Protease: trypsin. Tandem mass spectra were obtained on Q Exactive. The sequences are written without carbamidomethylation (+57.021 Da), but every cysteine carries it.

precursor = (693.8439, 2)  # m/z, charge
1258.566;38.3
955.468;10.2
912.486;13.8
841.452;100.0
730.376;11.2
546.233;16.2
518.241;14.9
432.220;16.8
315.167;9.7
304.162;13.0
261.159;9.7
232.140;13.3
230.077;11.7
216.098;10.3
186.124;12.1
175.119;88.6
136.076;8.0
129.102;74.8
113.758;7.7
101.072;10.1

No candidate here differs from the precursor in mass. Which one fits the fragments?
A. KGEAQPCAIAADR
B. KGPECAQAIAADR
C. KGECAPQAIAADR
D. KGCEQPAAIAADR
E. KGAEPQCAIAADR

C.

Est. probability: 99%
Labelled peaks: 101.072 immonium Q; 175.119 y1; 186.124 b2; 315.167 b3; 432.220 y4; 518.241 a5; 546.233 b5; 841.452 y8; 912.486 y9; 955.468 b9